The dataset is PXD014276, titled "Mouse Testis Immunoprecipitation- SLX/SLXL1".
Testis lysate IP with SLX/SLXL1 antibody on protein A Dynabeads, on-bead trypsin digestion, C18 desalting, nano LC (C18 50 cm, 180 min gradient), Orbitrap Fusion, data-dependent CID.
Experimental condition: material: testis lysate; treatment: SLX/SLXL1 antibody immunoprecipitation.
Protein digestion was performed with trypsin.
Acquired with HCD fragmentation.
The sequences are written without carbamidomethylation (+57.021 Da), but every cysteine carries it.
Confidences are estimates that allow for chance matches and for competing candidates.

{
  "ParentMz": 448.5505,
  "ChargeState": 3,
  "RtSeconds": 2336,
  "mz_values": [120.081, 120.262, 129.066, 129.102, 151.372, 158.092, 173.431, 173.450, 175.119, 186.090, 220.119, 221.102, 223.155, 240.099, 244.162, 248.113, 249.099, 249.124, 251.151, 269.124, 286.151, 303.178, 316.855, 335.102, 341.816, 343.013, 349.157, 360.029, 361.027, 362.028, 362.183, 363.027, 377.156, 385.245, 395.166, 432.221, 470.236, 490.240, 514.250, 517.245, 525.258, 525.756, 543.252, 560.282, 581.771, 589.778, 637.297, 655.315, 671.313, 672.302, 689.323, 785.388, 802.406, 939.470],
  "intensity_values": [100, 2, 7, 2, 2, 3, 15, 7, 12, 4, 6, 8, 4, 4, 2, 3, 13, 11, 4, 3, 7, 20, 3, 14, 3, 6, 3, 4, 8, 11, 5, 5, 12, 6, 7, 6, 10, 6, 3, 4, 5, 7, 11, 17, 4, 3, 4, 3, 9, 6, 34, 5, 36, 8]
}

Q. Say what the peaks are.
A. 175.119: y1, 303.178: y2, 432.221: y3, 560.282: y4, 689.323: y5, 802.406: y6, 939.470: y7, 470.236: y7(2+), 655.315: b5, 158.092: y1-17, 286.151: y2-17, 543.252: y4-17, 671.313: y5-18, 672.302: y5-17, 785.388: y6-17, 525.258: y8-18(2+), 525.756: y8-17(2+), 589.778: y9-18(2+), 249.124: a2, 223.155: int. HL-28, 251.151: int. HL, 377.156: int. EQH-18, 395.166: int. EQH, 120.081: Imm-F

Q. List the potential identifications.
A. {"FEQHLEQEQR": "confident"}